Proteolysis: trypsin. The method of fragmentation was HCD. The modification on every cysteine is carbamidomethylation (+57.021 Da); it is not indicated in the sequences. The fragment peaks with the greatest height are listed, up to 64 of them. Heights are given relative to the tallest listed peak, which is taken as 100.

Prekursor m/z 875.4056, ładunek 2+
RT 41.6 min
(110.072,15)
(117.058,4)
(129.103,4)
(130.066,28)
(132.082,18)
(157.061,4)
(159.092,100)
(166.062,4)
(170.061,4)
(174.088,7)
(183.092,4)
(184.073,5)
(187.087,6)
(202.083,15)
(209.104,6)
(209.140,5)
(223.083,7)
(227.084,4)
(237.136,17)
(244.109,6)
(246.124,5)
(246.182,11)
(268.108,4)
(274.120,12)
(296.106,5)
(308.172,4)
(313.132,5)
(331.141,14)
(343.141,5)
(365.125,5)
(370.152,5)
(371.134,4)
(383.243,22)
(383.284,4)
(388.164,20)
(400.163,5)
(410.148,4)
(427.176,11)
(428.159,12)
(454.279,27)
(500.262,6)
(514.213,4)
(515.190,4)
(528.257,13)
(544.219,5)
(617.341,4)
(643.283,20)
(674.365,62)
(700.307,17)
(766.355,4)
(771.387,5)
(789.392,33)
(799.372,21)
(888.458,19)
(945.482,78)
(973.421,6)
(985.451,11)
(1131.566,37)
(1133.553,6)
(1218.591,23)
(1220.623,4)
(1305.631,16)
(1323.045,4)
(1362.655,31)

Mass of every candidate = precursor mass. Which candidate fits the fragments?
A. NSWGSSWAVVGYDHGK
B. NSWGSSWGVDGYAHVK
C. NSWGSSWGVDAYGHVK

Answer: B, NSWGSSWGVDGYAHVK. For the b and y ions, the match counts are 7 for A, 14 for B and 12 for C.

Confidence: very high, 99%
Peak assignments:
- 159.092: imm(W)
- 945.482: y9
- 674.365: y6
- 1131.566: y10
- 789.392: y7
- 1362.655: y13
- 454.279: y4
- 1218.591: y11
- 383.243: y3
- 388.164: b3
- 888.458: y8
- 237.136: internal-HV
- 1305.631: y12
- 110.072: imm(H)
- 202.083: b2
- 331.141: internal-SWG
- 274.120: internal-SW
- 428.159: b4-NH3
- 246.182: y2
- 427.176: b4-H2O
- 174.088: a2
- 244.109: internal-WG
- 209.104: internal-AH
- 184.073: b2-H2O
- 370.152: b3-H2O
- 246.124: internal-SW-CO
- 313.132: internal-SWG-H2O
- 209.140: internal-HV-CO
- 771.387: y7-H2O
- 129.103: y1-H2O
- 617.341: y5
- 766.355: y14-NH3²⁺
- 514.213: b5-H2O
- 515.190: b5-NH3
- 371.134: b3-NH3
- 308.172: internal-AHV